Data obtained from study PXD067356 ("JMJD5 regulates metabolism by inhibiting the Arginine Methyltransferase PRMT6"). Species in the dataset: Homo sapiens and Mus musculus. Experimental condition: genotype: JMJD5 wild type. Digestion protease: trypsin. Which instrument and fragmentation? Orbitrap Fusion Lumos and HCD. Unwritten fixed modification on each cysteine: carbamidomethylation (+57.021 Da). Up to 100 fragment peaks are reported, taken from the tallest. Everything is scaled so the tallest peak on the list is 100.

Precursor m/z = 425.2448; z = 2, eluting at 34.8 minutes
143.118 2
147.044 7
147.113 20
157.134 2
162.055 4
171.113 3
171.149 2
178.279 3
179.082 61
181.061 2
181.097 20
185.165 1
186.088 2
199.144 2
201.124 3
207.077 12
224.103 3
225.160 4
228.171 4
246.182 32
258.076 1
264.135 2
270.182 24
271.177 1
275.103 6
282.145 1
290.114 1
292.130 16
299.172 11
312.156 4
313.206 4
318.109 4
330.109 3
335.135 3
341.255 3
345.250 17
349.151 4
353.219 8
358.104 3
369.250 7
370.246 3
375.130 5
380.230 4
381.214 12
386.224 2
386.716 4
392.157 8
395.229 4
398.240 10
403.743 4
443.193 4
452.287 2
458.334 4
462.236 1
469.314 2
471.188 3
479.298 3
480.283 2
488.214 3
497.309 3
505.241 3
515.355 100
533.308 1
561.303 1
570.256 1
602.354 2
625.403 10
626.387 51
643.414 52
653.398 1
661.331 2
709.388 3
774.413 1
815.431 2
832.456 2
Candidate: (carb)-YQGLVVK - fairly confident
Molecular formula: C39H64N10O11
Mass error: -0.7 ppm
Matched intensity: 71%
Cleavages seen: 6 of 6
Peak labels:
internal GL-CO: 143.118
y1: 147.113
internal GL: 171.113
internal VV-CO: 171.149
a1: 179.082
internal QG: 186.088
internal VV: 199.144
b1: 207.077
y2-H2O: 228.171
y2: 246.182
internal GLV: 270.182
internal QGL: 299.172
b2-NH3: 318.109
b2: 335.135
y3: 345.250
internal GLVV: 369.250
b3-NH3: 375.130
b3: 392.157
internal QGLV: 398.240
y4: 458.334
b4-NH3: 488.214
b4: 505.241
y5: 515.355
y6-NH3: 626.387
y6: 643.414